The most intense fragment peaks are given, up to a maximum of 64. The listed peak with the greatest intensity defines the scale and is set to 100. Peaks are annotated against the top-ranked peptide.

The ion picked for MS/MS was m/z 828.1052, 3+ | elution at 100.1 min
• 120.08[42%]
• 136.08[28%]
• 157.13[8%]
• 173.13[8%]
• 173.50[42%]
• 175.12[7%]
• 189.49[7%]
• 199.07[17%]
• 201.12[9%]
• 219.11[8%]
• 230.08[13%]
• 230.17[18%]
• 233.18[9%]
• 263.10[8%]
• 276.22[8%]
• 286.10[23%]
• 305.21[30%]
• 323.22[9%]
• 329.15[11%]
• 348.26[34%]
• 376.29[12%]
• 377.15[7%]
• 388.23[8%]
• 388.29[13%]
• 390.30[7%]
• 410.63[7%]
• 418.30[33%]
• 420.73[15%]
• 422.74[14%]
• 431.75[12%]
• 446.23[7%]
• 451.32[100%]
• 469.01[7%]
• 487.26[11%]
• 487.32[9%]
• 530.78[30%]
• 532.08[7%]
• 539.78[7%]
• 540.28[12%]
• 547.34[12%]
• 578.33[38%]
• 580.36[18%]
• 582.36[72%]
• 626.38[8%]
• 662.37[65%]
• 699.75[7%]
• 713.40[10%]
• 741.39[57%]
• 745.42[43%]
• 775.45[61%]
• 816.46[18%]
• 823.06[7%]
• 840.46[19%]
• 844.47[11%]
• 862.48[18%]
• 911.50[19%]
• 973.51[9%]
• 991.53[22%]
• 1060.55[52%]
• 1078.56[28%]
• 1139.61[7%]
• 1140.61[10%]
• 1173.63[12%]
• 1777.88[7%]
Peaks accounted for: y1 (451.32), y2 (582.36), y3 (745.42), y4 (816.46), y6++ (539.78), b1 (418.30), b2 (547.34), b3 (662.37), b4 (775.45), b5 (862.48), b6 (991.53), b7 (1078.56), y6-H2O++ (530.78), b5-H2O (844.47), b6-H2O (973.51), b7-H2O (1060.55), b8-H2O (1173.63), a1 (390.30), LS-CO internal (173.13), LS internal (201.12), FA internal (219.11), ND internal (230.08), DF internal (263.10), VND internal (329.15), NDF internal (377.15), imm(F) (120.08), imm(Y) (136.08), intact tag (305.21)
Candidate peptides: {"(tmtpro)-LEDLSESIVNDFAYMK(tmtpro)": "firm, 99%"}
Modified residues: a TMTpro tag on the N-terminus and a TMTpro tag on K16
Theoretical neutral mass: 2481.2958 Da
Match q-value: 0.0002
Source protein: Transmembrane emp24 domain-containing protein 10 (Tmed10, Q63584)
Location: 154-169
Precursor neutral mass: 2481.294 Da
Order not fixed by the main ion series: I8-N10, D11-F12

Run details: Derived from Rattus norvegicus. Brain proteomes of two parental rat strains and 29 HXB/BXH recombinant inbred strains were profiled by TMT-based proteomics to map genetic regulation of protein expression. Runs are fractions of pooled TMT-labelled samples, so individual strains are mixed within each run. Experimental condition: material: whole brain. Enzyme used for proteolysis: trypsin. Mass spectrometer: Orbitrap Fusion. Fragmentation method: HCD.